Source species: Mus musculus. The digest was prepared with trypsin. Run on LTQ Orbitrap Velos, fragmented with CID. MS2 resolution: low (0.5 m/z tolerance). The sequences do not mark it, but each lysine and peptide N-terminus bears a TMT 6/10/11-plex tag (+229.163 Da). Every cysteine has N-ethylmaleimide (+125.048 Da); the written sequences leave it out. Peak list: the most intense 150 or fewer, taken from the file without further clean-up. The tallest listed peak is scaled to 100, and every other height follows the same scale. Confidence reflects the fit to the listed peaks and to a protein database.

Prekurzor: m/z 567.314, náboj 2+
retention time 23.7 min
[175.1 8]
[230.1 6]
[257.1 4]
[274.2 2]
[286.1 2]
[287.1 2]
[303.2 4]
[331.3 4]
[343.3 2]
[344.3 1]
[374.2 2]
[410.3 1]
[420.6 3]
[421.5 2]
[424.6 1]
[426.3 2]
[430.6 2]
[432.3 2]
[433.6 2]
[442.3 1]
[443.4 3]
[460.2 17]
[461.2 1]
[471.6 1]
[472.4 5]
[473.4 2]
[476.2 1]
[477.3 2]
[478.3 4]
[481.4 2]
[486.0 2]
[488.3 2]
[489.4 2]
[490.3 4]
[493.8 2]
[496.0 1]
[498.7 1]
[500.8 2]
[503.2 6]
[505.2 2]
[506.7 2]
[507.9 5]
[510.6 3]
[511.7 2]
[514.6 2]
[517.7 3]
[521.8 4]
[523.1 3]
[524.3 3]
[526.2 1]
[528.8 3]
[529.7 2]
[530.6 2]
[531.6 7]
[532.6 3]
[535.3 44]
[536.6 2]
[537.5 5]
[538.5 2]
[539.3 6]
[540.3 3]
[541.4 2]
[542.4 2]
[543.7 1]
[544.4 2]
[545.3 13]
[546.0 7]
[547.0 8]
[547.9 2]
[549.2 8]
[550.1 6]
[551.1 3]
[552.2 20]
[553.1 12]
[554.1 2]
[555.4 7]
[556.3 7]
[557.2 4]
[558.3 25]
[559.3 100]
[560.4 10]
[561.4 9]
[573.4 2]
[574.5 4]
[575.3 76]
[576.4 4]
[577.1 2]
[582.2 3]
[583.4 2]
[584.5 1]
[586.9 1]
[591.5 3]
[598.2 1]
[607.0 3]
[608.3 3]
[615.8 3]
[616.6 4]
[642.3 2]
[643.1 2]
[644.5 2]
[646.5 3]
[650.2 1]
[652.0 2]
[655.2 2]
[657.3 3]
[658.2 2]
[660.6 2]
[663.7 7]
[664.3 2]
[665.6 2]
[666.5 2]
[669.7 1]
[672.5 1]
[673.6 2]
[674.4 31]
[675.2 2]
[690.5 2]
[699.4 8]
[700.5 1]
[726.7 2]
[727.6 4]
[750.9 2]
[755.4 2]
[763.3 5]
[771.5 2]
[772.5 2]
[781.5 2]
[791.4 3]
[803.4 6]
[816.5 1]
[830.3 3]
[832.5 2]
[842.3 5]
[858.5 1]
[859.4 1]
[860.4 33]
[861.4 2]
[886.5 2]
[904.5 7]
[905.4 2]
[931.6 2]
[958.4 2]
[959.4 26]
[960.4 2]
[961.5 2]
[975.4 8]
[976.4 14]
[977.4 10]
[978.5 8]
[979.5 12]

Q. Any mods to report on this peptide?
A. None to report.

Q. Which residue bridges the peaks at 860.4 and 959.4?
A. That is a gap of 99.0, so it matches valine (V) (residue mass 99.1).

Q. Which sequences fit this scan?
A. {"TEDVWVR": "98%"}

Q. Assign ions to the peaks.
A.
y1 175.1
y2-NH3 257.1
a1 303.2
b1 331.3
y3 or b2 460.2
precursor-H2O^2 558.3
y4 559.3
y4 M+1 560.4
b3 575.3
b3 M+1 576.4
y5 674.4
y5 M+1 675.2
y6 803.4
b5 860.4
b5 M+1 861.4
b6 959.4
b6 M+1 960.4

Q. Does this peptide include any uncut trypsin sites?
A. Missed cleavages: none.

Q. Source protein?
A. Adenomatous polyposis coli protein (Apc, Q61315), residues 2654 to 2660.

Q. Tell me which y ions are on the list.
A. y1, y4, y5 and y6.